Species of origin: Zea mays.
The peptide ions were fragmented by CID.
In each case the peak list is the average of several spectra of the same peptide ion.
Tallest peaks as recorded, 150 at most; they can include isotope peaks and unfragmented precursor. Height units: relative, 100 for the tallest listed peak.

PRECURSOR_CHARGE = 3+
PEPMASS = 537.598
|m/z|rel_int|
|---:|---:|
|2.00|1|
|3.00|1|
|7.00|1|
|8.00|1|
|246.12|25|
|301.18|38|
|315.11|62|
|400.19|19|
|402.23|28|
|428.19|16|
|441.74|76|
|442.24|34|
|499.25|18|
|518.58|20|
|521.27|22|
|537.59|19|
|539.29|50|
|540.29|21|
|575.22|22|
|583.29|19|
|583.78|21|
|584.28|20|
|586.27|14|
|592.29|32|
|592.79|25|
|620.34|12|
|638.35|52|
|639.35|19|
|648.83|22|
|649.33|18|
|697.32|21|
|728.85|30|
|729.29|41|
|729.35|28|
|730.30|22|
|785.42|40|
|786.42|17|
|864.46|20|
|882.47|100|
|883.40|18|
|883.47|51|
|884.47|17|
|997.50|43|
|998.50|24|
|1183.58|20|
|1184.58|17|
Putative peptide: GPC(cam)IWDPFVHTPGK, probability 0.99
Mods: carbamidomethylation on C3
Calculated mass: 1609.7711 Da
Share of listed intensity explained: 92%
Matched peaks:
  882.47 y8
  441.74 y8(2+)
  315.11 b3
  638.35 y6
  883.47 y8 M+1
  539.29 y5
  997.50 y9
  729.29 b6
  785.42 y7
  301.18 y3
  442.24 y8(2+) M+1
  592.29 y10(2+)
  728.85 y12(2+)
  402.23 y4
  729.35 y12(2+) M+1
  592.79 y10(2+) M+1
  998.50 y9 M+1
  521.27 y5-18
  648.83 y11(2+)
  575.22 internal C(cam)IWD
  730.30 b6 M+1
  583.78 y10-17(2+)
  540.29 y5 M+1
  864.46 y8-18
  1183.58 y10
  518.58 y13(3+)
  584.28 y10-17(2+) M+1
  639.35 y6 M+1
  537.59 prec(3+)
  400.19 a4
  649.33 y11(2+) M+1
  499.25 y9(2+)
  786.42 y7 M+1
  884.47 y8 M+2
  1184.58 y10 M+1
  428.19 b4
  620.34 y6-18